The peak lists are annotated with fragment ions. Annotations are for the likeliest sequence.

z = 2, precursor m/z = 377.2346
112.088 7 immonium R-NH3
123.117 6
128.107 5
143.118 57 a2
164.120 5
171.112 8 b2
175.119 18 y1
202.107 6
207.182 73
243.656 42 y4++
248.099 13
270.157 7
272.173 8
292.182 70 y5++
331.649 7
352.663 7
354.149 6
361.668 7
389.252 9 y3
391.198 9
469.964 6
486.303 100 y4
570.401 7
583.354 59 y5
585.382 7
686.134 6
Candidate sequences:
- GLPPLTR 95%
PTMs: none; Molecular formula: C34H60N10O9; Theoretical neutral mass: 752.4545 Da; Source protein: Large ribosomal subunit protein eL21 (rpl21e, Q8U217); Observed mass: 752.455 Da

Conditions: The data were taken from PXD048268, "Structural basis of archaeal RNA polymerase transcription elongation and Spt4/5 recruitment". Organism of origin: Pyrococcus furiosus. Conditions of this sample: material: His-tag affinity eluate from cell lysate; genotype: His-tagged rpoD (RNA polymerase subunit D); treatment: pulldown bait: His-tagged RNA polymerase; time: 12 hours growth; medium: half-strength SME with yeast extract, peptone, pyruvate; setting: 95 °C, anaerobic. The peptides come from proteins digested with trypsin. Source instrument: Q Exactive HF.